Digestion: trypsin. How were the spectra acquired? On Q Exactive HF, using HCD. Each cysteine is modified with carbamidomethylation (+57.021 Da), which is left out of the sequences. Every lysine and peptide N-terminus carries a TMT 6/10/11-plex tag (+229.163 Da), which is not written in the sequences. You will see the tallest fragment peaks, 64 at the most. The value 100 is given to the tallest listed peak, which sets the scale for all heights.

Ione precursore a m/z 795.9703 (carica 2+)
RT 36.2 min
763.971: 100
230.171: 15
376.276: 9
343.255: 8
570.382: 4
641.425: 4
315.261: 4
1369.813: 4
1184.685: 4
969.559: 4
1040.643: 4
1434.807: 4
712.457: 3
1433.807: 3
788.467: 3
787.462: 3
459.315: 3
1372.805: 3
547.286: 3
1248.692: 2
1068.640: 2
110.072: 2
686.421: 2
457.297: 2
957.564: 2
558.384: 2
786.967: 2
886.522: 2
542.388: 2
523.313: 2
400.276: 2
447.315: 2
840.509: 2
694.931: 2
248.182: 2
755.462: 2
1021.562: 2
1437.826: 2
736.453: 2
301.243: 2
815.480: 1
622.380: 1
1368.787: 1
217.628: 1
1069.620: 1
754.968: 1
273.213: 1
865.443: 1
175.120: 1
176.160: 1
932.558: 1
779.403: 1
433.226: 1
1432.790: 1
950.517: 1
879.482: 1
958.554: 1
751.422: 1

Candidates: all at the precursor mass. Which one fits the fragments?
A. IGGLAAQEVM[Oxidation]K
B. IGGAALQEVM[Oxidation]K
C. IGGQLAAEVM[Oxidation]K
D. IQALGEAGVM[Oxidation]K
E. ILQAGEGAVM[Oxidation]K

IGGLAAQEVM[Oxidation]K, choice A. Count the b and y ions that match: 16 for A, 13 for B, 11 for C, 9 for D and 9 for E.

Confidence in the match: 99%
What each peak is:
230.171	cleaved tag
315.261	a1
343.255	b1
376.276	y1
400.276	b2
457.297	b3
459.315	y2-64
523.313	y2
542.388	a4
558.384	y3-64
570.382	b4
622.380	y3
641.425	b5
712.457	b6
751.422	y4
763.971	parent-64^2
786.967	parent-18^2
787.462	parent-17^2
815.480	y5-64
840.509	b7
879.482	y5
886.522	y6-64
950.517	y6
957.564	y7-64
969.559	b8
1021.562	y7
1184.685	y10-64
1248.692	y10